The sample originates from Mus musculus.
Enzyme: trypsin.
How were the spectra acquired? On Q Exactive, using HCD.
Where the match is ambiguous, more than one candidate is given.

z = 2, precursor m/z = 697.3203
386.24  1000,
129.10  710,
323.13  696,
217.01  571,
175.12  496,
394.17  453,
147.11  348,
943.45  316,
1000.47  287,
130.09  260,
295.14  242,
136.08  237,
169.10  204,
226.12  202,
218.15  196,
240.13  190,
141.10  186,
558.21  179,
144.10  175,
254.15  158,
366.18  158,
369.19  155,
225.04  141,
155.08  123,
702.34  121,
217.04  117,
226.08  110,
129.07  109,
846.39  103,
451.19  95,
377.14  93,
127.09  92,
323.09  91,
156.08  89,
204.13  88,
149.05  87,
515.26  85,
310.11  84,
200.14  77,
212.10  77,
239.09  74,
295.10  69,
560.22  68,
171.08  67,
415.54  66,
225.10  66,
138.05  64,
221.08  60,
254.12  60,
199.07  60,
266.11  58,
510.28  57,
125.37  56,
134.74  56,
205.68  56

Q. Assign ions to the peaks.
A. y1 +K = 147.11 | y2 +A = 218.15 | y4 +PA = 386.24 | y8 = 702.34 | y10 +GS = 846.39 | y11 +P = 943.45 | y12 +G = 1000.47 | b2 +[Gln->pyro-Glu]-QN = 226.08 | b3 +P = 323.13 | b4 +A = 394.17 | b5 +G = 451.19 | y1-H2O = 129.10 | y1-NH3 = 130.09 | y2-H2O = 200.14 | b4-NH3 = 377.14 | a3 = 295.14 | a4 = 366.18 | int(GP-CO) = 127.09 | int(AG) = 129.07 | int(PA-CO) = 141.10 | int(GP) = 155.08 | int(PA) = 169.10 | int(NP) = 212.10 | int(PAG) = 226.12 | int(PAA) = 240.13

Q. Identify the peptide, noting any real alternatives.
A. {"[Gln->pyro-Glu]-QNPAGPGSSGGDPAAK": 0.99}

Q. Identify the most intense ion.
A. The peak at m/z 386.24 belongs to y4, i.e. the last 4 residues (PAAK), charge 1+.

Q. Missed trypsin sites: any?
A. No, none.

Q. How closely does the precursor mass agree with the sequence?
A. The m/z should be 697.3208 in theory, so the error is -0.7 ppm.